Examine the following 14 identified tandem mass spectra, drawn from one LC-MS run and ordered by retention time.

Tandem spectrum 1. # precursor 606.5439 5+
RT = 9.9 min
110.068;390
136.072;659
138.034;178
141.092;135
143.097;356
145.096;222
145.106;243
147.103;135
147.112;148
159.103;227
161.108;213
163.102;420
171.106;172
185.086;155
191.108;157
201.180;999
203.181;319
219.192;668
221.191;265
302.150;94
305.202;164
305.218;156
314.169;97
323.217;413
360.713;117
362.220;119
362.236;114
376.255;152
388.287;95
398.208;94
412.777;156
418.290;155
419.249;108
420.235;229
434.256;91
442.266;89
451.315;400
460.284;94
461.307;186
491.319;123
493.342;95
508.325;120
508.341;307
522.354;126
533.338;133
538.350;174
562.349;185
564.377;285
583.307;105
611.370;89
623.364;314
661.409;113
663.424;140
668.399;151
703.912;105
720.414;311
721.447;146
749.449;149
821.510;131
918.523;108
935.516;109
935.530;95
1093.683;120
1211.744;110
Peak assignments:
451.315,y1
461.307,b3++
538.350,y2
412.777,b2++
668.399,b7++
1093.683,b5
362.220,y4-NH3++
703.912,b8++
611.370,b6++
Putative peptide: [iTRAQ8plex]-SK[iTRAQ8plex]PTAQNAVAEGQPLTSTTSK[iTRAQ8plex] (confidence 0.90)

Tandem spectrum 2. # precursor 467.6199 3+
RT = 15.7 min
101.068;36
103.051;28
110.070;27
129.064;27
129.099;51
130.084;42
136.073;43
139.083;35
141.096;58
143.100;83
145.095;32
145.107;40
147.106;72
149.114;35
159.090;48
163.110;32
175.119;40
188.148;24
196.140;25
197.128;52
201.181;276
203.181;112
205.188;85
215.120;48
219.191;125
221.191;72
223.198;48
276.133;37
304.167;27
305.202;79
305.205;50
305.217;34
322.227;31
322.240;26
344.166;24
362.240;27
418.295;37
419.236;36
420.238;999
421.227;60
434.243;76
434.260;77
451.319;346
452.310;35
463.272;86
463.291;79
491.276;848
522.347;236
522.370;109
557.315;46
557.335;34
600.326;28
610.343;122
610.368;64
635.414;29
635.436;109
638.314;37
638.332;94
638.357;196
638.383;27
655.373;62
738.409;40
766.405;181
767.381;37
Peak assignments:
420.238,b1
491.276,b2
451.319,y1
522.347,y2
766.405,b4
610.343,a3
635.436,y3
738.409,a4
276.133,int FQ
Putative peptide: [iTRAQ8plex]-DAFQLAK[iTRAQ8plex] (confidence 0.99)

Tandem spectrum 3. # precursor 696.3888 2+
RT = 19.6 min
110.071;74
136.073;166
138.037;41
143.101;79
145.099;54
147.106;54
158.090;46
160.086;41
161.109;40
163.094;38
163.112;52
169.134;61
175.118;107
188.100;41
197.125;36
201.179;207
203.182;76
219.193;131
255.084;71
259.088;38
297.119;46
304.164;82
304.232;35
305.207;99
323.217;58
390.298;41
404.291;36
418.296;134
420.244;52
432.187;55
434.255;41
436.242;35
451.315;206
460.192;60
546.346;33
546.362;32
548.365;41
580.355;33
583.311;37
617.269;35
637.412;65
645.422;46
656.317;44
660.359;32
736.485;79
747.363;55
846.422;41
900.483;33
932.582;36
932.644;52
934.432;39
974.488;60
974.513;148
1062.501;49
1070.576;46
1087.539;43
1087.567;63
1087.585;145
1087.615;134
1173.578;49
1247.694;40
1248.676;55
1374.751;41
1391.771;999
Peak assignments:
1391.771,precursor
418.296,b1
175.118,y1
304.164,y2
974.488,y8
747.363,y6
158.090,y1-NH3
645.422,b3
390.298,a1
846.422,y7
546.362,b2
Putative peptide: [iTRAQ8plex]-LQVLNSEER (confidence 0.90)

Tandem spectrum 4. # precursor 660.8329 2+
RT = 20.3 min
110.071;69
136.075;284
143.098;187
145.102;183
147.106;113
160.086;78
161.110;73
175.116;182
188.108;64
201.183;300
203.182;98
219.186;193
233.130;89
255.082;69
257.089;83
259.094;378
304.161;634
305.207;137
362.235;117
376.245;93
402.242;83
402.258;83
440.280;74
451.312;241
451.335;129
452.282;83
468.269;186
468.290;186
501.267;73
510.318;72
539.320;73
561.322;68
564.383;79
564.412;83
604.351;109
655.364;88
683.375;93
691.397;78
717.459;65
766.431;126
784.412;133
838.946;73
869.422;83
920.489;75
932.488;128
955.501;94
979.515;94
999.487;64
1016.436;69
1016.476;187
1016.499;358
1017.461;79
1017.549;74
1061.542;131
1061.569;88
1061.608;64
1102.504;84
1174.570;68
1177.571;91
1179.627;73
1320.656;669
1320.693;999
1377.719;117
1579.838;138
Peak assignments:
304.161,y2
136.075,immonium Y
175.116,y1
452.282,b1
539.320,b2
Putative peptide: [iTRAQ8plex]-FSLYSDER (confidence 0.90)

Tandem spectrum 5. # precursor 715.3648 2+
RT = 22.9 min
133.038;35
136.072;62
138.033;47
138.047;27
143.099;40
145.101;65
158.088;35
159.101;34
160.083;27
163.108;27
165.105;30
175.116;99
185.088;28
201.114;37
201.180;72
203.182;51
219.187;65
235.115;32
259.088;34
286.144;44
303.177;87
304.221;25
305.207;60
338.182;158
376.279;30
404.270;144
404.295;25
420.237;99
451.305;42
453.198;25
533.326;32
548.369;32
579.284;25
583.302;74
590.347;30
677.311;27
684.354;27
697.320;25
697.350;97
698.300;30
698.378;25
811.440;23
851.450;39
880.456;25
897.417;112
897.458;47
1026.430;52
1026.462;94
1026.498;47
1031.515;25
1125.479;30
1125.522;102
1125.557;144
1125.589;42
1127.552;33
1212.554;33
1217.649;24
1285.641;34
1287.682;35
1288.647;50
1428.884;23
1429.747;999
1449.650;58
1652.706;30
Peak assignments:
897.417,y7
175.116,y1
1026.462,y8
303.177,y2
851.450,b5
1127.552,b7
533.326,b2
376.279,a1
590.347,b3
579.284,y4
Putative peptide: [iTRAQ8plex]-VEGFNFEQR (confidence 0.90)

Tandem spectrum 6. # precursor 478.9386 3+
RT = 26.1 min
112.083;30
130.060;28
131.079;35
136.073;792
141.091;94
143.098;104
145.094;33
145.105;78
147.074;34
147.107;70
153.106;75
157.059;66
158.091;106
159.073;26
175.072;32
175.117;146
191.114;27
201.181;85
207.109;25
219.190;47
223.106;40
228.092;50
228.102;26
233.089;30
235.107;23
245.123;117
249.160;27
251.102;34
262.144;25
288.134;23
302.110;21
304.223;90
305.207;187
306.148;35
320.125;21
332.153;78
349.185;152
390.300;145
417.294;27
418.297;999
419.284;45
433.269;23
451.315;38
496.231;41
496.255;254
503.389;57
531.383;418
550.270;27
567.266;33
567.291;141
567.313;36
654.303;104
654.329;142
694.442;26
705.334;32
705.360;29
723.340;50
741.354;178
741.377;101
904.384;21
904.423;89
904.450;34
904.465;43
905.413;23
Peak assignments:
418.297,b1
136.073,immonium Y
531.383,b2
496.255,y4
741.354,y7
349.185,y3
175.117,y1
390.300,a1
654.329,y6
567.291,y5
245.123,y2-NH3
158.091,y1-NH3
904.423,y8
332.153,y3-NH3
503.389,a2
723.340,y7-H2O
306.148,int SAF
251.102,int YS
175.072,int SS
550.270,y5-NH3
694.442,b3
235.107,int FS
288.134,int SAF-H2O
Putative peptide: [iTRAQ8plex]-LIYSSAFSSR (confidence 0.99)

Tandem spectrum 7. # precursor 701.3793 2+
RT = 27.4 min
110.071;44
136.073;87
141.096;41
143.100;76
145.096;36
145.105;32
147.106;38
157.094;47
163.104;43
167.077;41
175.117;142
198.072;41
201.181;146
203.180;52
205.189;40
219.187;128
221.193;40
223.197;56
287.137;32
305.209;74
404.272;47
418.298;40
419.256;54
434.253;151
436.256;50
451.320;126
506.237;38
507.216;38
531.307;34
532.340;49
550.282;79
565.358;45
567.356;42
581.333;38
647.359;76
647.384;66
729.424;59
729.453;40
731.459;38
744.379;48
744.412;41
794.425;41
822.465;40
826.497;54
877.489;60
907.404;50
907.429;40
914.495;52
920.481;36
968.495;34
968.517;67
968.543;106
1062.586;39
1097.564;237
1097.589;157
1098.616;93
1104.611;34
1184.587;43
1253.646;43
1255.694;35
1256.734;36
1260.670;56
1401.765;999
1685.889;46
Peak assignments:
1401.765,precursor
434.253,b1
175.117,y1
1098.616,b7
136.073,immonium Y
305.209,whole tag
968.517,y8
914.495,b5
744.379,b3
581.333,b2
287.137,y2-NH3
Putative peptide: [iTRAQ8plex]-EFYVAAIER (confidence 0.90)

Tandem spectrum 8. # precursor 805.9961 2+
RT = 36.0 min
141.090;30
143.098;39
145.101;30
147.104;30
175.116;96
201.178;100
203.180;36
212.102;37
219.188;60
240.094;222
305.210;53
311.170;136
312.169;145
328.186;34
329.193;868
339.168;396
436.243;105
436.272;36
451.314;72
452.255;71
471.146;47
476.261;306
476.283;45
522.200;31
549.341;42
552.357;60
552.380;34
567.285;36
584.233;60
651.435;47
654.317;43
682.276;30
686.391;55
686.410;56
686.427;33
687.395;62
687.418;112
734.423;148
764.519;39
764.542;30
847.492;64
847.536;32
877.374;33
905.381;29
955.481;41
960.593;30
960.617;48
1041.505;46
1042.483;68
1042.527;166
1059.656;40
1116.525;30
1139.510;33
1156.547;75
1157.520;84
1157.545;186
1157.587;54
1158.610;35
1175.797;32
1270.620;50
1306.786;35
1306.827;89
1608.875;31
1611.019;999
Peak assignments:
1611.019,precursor
734.423,b4
451.314,y1
847.492,b5
552.357,y2
651.435,y3
549.341,b2
1059.656,b7
764.519,y4
960.593,b6
Putative peptide: [iTRAQ8plex]-MLGQILVTK[iTRAQ8plex] (confidence 0.90)

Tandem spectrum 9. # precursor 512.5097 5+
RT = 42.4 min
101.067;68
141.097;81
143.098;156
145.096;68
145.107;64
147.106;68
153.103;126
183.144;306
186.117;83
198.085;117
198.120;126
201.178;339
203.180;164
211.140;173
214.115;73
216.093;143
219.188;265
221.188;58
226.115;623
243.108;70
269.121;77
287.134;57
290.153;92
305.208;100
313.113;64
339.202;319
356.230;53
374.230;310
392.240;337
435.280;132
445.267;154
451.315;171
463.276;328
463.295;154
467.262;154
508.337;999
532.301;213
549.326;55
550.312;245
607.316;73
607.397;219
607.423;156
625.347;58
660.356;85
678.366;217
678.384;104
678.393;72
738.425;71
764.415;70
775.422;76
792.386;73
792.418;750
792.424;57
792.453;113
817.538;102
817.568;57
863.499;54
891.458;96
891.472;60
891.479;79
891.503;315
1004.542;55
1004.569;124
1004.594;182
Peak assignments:
508.337,y2
792.418,b5
392.240,b1
463.276,b2
339.202,int IPQ
550.312,b3
607.397,y3
678.366,b4
532.301,b3-H2O
451.315,y1
445.267,b2-H2O
435.280,a2
1004.569,b7
817.538,y5
305.208,whole tag
660.356,b4-H2O
891.479,b6
269.121,int ASQ-H2O
764.415,a5
287.134,int ASQ
Putative peptide: [iTRAQ8plex]-SASQNVIPQLQSALPLVGK[iTRAQ8plex] (confidence 0.99)

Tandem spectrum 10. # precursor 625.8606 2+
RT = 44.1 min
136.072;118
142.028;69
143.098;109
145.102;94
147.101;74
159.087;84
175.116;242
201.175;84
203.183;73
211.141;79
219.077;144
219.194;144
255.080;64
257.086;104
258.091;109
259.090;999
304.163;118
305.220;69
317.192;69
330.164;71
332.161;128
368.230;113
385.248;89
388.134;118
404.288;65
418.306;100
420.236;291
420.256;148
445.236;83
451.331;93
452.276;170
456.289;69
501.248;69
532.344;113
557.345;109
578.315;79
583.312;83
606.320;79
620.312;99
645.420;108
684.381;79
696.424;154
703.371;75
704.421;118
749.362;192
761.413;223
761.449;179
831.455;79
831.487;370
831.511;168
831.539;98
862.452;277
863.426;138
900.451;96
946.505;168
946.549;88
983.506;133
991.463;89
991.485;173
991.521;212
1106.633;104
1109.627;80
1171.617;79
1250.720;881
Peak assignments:
1250.720,precursor
831.487,y6
420.236,b1
175.116,y1
645.420,y5
606.320,b2
578.315,a2
703.371,b3
Putative peptide: [iTRAQ8plex]-DWPLLFR (confidence 0.85)

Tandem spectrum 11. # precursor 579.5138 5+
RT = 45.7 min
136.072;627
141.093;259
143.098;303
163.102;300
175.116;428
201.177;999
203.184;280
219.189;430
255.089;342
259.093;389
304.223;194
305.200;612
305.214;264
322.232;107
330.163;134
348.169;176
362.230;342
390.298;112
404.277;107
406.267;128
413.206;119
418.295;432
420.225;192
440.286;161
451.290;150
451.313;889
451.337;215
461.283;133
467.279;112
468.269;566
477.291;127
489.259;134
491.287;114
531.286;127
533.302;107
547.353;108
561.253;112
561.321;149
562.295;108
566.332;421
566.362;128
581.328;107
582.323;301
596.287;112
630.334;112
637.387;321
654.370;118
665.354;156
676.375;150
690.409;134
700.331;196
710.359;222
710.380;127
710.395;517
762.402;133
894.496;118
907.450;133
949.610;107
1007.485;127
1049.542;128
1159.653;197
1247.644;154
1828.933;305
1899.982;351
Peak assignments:
451.313,y1
468.269,b1
1899.982,b15
637.387,y3
1828.933,b14
582.323,b2
305.214,whole tag
440.286,a1
489.259,int AFNR
762.402,b11++
710.380,b4
894.496,b6
Putative peptide: [iTRAQ8plex]-YNAGIAFNRPDFSAALMLADK[iTRAQ8plex] (confidence 0.90)

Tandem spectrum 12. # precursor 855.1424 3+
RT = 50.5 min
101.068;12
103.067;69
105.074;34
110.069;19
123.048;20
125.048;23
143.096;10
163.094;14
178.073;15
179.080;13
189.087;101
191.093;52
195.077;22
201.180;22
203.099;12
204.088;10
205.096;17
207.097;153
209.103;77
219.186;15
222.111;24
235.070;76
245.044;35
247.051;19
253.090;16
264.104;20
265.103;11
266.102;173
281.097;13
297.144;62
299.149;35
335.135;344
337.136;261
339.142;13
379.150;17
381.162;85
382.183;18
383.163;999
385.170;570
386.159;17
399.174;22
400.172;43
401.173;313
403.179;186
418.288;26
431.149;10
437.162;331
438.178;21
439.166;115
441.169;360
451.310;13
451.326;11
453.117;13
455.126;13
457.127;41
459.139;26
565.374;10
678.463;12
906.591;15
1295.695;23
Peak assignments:
1295.695,b8
110.069,immonium H
906.591,b5
678.463,b3
451.326,y1
565.374,b2
Putative peptide: [iTRAQ8plex]-LFILDHHDPLFPYLSK[iTRAQ8plex] (confidence 0.90)

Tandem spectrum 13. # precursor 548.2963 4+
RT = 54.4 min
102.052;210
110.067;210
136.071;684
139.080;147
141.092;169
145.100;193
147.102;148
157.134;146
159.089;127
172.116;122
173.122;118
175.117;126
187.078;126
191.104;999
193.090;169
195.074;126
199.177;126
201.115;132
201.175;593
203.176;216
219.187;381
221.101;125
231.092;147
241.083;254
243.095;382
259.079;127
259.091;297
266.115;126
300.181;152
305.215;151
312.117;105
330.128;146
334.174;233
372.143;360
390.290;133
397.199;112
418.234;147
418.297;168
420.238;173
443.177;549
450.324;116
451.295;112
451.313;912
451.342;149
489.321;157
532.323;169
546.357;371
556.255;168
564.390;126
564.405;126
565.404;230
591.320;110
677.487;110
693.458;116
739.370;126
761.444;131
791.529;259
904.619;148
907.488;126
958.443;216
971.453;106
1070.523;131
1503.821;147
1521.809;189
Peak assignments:
451.313,y1
443.177,b4
243.095,b2
372.143,b3
334.174,int LGY
1521.809,y10
556.255,b5
1503.821,y10-H2O
330.128,int EEA
564.405,y2
693.458,y3
312.117,int EEA-H2O
Putative peptide: [Acetyl]-AEEAILGYLQHTEEIK[iTRAQ8plex] (confidence 0.99)

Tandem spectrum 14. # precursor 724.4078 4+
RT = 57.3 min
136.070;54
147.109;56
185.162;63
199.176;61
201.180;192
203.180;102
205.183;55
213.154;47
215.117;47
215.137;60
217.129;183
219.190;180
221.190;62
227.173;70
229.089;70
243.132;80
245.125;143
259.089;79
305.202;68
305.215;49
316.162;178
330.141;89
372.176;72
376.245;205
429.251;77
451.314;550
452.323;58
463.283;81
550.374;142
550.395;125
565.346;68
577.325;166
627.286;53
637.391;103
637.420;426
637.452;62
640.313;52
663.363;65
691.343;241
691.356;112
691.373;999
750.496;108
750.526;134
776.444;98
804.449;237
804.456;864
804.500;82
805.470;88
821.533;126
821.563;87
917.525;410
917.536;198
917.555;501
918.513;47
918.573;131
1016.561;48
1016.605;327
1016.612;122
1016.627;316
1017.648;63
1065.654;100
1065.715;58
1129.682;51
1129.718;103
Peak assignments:
691.373,b4
451.314,y1
637.420,y3
1016.605,b7
804.449,b5
376.245,b1
917.536,b6
577.325,b3
821.533,y5
550.395,y2
750.496,y4
1065.654,y7
330.141,int TGGN
804.500,y5-NH3
463.283,b2
429.251,int PFAI
372.176,int LEE
1129.682,b8
305.215,whole tag
Putative peptide: [iTRAQ8plex]-ASNNLLVILEETGGNPFAISVK[iTRAQ8plex] (confidence 0.99)

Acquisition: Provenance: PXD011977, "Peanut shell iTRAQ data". Source species: Arachis hypogaea. Experimental condition: run type: fraction series; material: shell; extract: high-pH reversed-phase peptide fraction; itraq channels: mixed treatment conditions. The digesting enzyme was trypsin. Note that the instrument was TripleTOF 5600.